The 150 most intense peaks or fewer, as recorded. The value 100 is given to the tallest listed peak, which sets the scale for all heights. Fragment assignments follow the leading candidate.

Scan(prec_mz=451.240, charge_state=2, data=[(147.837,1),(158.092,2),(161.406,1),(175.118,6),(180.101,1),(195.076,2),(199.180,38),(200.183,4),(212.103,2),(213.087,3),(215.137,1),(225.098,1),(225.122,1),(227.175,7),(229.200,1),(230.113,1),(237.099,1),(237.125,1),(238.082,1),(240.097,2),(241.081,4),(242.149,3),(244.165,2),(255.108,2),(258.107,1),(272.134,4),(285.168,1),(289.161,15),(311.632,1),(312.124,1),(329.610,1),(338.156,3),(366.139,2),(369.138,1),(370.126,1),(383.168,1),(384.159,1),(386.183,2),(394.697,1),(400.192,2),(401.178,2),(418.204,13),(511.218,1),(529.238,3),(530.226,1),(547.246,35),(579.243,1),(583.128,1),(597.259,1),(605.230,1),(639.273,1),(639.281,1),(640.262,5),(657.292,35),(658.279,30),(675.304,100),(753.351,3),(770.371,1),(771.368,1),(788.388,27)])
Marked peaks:
175.118 y1 +R
289.161 y2 +N
418.204 y3 +E
547.246 y4 +E
675.304 y5 +Q
338.156 y5 2+
788.388 y6 +L
394.697 y6 2+
227.175 b2 +LL
158.092 y1-NH3
272.134 y2-NH3
400.192 y3-H2O
401.178 y3-NH3
529.238 y4-H2O
657.292 y5-H2O
658.279 y5-NH3
770.371 y6-H2O
771.368 y6-NH3
386.183 y6-NH3 2+
199.180 a2
230.113 int(QE-CO)
240.097 int(QE-H2O)
242.149 int(LQ)
258.107 int(QE)
200.183 a2 M+1
Best match: LLQEENR (0.99)
Mods: none
Formula: C37H64N12O14
Calculated mass: 900.4665 Da
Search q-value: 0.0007
Precursor neutral mass: 900.465 Da

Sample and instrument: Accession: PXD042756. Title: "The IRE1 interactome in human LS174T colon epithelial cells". Taxonomy: Homo sapiens. Sample details: strain: LS174T; material: colon epithelial cell line. Enzymatic digestion was performed using trypsin. Recorded on Q Exactive. Charge deconvolution was applied to those fragments whose charge was readable.